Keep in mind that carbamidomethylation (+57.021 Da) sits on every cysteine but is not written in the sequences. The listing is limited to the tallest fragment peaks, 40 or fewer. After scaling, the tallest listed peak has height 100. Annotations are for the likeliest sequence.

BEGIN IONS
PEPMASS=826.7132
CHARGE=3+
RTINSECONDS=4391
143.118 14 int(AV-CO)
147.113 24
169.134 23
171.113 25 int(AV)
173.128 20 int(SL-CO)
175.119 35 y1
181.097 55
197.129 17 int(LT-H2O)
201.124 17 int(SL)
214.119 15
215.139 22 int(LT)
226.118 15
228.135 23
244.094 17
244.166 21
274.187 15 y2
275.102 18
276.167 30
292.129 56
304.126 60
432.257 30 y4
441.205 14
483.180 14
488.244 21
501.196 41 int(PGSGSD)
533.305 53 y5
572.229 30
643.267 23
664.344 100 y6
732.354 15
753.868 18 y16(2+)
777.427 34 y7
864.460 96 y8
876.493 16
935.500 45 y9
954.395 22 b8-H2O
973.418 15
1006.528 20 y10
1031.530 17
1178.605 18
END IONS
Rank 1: FASYCLTEPGSGSDAASLMTSAVR (confidence 90%)
Modifications: only the fixed ones
Intensity explained: 54%
Backbone bonds with an ion: 10 of 23
Taxon: Bos taurus
Stretches of unproven order: F1-E8, P9-D14, S21-A22

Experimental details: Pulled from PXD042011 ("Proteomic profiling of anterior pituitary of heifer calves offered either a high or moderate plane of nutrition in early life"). Sample source (organism): Bos taurus. Frozen pituitary tissue was bead-homogenised and the protein extracted, then digested with the PreOmics iST kit. Label-free LC-MS/MS used an M-Class UPLC coupled to a Q Exactive HF-X in random order. Proteins were quantified with MaxQuant. Conditions of this sample: material: anterior pituitary; time: 21 weeks of age. Proteolytic enzyme: trypsin. Peptides were fragmented with HCD.